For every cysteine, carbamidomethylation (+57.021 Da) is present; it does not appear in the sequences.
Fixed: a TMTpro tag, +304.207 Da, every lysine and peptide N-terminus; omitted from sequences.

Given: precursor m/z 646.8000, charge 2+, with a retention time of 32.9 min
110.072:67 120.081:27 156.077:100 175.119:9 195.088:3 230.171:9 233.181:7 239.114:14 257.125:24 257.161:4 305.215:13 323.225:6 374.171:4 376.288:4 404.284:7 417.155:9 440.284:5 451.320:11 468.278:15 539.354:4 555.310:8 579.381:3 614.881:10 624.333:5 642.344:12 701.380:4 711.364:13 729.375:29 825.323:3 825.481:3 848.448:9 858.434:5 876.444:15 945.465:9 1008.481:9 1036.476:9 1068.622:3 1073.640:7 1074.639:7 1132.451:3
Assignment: YSSSFCTH - very high
Chemical formula: C50[13C]7H82N12[15N]2O18S
Bonds covered: 7 of 7
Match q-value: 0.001
Termini: one end was not made by the enzyme
Order not fixed by the main ion series: none
Identified fragments:
156.077 y(1)
257.125 y(2)
417.155 y(3)
825.323 y(7)
468.278 b(1)
555.310 b(2)
642.344 b(3)
729.375 b(4)
876.444 b(5)
1036.476 b(6)
239.114 y(2)-H2O
624.333 b(3)-H2O
711.364 b(4)-H2O
858.434 b(5)-H2O
440.284 a(1)
701.380 a(4)
848.448 a(5)
1008.481 a(6)
110.072 imm H
120.081 imm F
305.215 cleaved tag

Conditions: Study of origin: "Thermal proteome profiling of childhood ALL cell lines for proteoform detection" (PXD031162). This sample is of Homo sapiens origin. Sample conditions: material: cells; health: childhood B cell precursor acute lymphoblastic leukemia; extract: soluble protein after heat treatment; fraction: 55. Cleaved with trypsin. The instrument was Q Exactive HF, and the fragmentation method was HCD.